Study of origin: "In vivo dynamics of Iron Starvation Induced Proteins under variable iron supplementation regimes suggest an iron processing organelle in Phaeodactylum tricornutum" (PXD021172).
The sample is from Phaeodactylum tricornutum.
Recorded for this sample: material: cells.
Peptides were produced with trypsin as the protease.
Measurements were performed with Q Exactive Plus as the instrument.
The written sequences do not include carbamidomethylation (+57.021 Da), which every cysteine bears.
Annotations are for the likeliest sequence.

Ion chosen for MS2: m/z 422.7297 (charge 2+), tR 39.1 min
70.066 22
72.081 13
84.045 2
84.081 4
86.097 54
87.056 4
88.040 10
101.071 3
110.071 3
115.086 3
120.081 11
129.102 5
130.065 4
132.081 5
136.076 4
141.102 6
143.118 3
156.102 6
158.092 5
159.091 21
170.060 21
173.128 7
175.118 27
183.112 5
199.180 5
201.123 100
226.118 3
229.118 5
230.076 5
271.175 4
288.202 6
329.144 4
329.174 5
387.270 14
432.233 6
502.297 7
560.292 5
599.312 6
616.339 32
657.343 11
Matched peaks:
175.118	y1
288.202	y2
387.270	y3
502.297	y4
616.339	y5
229.118	b2
158.092	y1-NH3
271.175	y2-NH3
599.312	y5-NH3
88.040	a1
201.123	a2
230.076	internal ND
329.144	internal NDV
72.081	immonium V
86.097	immonium L/I
87.056	immonium N
Sequence: DINDVLR (prob. 99%)
Mods: none; Formula: C35H61N11O13; Intensity explained: 63%; Bonds covered: 5 of 6; From protein: cGMP-dependent protein kinase (PHATRDRAFT_3120, B7FQ87); Order not shown by the fragments: D1-I2